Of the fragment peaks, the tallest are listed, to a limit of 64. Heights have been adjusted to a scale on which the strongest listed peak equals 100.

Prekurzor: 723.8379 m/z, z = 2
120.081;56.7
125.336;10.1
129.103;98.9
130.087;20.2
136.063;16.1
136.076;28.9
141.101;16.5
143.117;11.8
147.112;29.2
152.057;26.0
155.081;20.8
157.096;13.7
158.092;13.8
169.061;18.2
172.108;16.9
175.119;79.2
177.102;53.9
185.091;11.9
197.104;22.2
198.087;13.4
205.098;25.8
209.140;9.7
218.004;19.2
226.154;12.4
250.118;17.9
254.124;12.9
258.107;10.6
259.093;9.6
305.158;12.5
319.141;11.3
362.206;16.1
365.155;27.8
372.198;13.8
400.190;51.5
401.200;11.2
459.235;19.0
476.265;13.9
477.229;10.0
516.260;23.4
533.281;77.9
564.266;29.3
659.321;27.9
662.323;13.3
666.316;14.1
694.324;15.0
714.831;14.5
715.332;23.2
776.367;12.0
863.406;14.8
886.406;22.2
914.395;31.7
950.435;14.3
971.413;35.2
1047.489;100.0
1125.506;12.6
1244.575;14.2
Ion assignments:
ion	m/z
y1	175.119
y4	476.265
y5	533.281
y6	662.323
y7	776.367
y8	863.406
y9	950.435
y10	1047.489
y13++	659.321
b4	400.190
b9	914.395
b10	971.413
b12	1125.506
y1-NH3	158.092
y2-NH3	305.158
y4-NH3	459.235
y5-NH3	516.260
b2-H2O	169.061
a4	372.198
a9	886.406
prec-H2O++	714.831
prec-NH3++	715.332
internal GP	155.081
internal PS-CO	157.096
internal GF-CO	177.102
internal PS	185.091
internal GF	205.098
imm(F)	120.081
Peptide: EGGRPSSNEGPGFR (very high, 99%)
Monoisotopic mass: 1445.6648 Da
Precursor mass error: -2.4 ppm
Cleavages seen: 10 of 13
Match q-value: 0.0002
Protein: Probable RNA-binding protein sce3 (ALT_3464, A0AAN4T9I1)
Precursor neutral mass: 1445.661 Da

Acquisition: The proteins were cleaved with trypsin. Instrument of acquisition: Q Exactive HF.